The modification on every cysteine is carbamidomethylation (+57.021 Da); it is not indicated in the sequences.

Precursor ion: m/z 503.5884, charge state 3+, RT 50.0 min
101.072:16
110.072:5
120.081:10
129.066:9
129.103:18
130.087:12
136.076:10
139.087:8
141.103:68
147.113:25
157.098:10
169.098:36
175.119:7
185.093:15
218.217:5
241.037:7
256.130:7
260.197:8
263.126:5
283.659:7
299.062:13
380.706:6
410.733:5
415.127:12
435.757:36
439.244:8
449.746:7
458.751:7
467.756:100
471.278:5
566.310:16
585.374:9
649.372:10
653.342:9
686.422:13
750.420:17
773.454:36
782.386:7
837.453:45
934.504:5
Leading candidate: GAQEVK[+114.0429]ESPFFR
Posterior probability: 90%
Lower-ranked matches: -
Modifications: a diglycine remnant of ubiquitin on K6
Elemental formula: C67H101N19O21
Error: +0.9 ppm
From protein: Beta-adrenergic receptor kinase 1 (GRK2, P25098)
Position in protein: 443-454
Neutral mass: 1507.743 Da
Residues the ladder does not order: G1-A2, Q3-K6, P9-F11
Identified fragments: 175.119 -> y1; 566.310 -> y4; 283.659 -> y4++; 653.342 -> y5; 782.386 -> y6; 129.066 -> b2; 101.072 -> a2; 120.081 -> immonium F

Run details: Material from Homo sapiens was analysed. Sample conditions: strain: U2OS; material: cells; treatment: MG132 (proteasome inhibitor); dose: 10 µM; time: 4 h; medium: DMEM with 10% fetal bovine serum; extract: diGly (K-ε-GG) antibody enrichment; fraction: pool P1. The sample was digested using trypsin. MS2 spectra: HCD, acquired on Q Exactive.